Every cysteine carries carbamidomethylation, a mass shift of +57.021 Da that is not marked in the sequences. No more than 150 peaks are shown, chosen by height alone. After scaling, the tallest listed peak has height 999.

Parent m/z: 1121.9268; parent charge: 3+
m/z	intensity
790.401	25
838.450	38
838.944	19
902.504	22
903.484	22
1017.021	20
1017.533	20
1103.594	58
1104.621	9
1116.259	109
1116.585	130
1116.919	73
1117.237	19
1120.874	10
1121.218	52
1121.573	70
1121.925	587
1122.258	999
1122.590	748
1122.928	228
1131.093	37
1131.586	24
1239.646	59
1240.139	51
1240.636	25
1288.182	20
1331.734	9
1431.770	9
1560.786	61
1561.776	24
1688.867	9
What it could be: {"VNKVTEGRPHVVDMIKNDEVSLIINTTEGR": "60%", "another sequence or form": "40%"}
Neutral mass: 3362.759 Da
Peaks accounted for:
790.401 y7
838.450 b15²⁺
902.504 b16²⁺
903.484 y8
1017.021 b18²⁺
1103.594 y10
1116.259 prec-NH3³⁺
1116.585 prec-NH3³⁺ isotope
1116.919 prec-NH3³⁺ 2nd isotope
1121.925 prec³⁺
1122.258 prec³⁺ isotope
1122.590 prec³⁺ 2nd isotope
1122.928 prec³⁺ 3rd isotope
1131.093 b20²⁺
1131.586 b20²⁺ isotope
1331.734 y12
1431.770 b13
1560.786 y14
1561.776 y14 isotope
1688.867 y15

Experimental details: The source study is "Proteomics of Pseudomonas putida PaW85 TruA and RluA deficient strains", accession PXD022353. Origin (species): Pseudomonas putida KT2440. The proteins underwent trypsin digestion. The instrument used was LTQ Orbitrap XL.